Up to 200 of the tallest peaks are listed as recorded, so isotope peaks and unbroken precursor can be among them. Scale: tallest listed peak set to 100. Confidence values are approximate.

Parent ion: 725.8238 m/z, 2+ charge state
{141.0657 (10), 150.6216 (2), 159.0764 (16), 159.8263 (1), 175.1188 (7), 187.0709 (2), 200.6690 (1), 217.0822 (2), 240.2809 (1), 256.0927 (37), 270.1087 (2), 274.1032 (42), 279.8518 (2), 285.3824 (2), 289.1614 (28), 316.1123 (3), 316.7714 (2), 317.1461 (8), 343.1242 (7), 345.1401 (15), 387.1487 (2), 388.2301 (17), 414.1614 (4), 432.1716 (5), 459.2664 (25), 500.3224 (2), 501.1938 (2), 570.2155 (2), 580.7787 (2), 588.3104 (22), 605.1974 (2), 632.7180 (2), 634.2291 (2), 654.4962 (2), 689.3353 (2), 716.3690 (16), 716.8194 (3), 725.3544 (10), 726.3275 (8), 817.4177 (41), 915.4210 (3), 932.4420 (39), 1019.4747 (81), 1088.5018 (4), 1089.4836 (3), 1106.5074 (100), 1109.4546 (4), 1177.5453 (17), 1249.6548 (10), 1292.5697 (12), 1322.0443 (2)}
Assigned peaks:
175.12 → y1
289.16 → y2
388.23 → y3
459.27 → y4
588.31 → y5
716.37 → y6
817.42 → y7
932.44 → y8
1019.47 → y9
1106.51 → y10
1177.55 → y11
1292.57 → y12
159.08 → b2
274.10 → b3
345.14 → b4
432.17 → b5
634.23 → b7
915.42 → y8-NH3
1088.50 → y10-H2O
1089.48 → y10-NH3
141.07 → b2-H2O
256.09 → b3-H2O
414.16 → b5-H2O
501.19 → b6-H2O
317.15 → a4
716.82 → p-H2O++
187.07 → int DA
217.08 → int TD
Peptide call: GTDASSDTQEAVNR
Probability: 0.99
Molecular formula: C55H91N19O27; Error: -0.1 ppm; Bond coverage: 12 of 13; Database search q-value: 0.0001; Protein match: DNA-directed RNA polymerase I subunit RPA34 (Polr1g, Q76KJ5); Residues: 182-195; Protein's organism: Mus musculus; Neutral mass: 1449.633 Da; Order taken from the database: G1-T2

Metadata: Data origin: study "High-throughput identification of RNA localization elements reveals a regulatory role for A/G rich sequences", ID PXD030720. Origin (species): Mus musculus. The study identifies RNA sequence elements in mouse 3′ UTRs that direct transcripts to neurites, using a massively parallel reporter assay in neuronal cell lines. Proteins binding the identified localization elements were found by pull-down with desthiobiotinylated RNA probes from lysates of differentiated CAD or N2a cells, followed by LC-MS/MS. Conditions of this sample: material: RNA pull-down eluate from differentiated neuronal cell lysate; extract: desthiobiotinylated RNA affinity purification. The protease used was trypsin. The instrument in this experiment was Q Exactive HF. These are deconvoluted peaks, so an ion of higher charge, the precursor included, can appear at its 1+ m/z.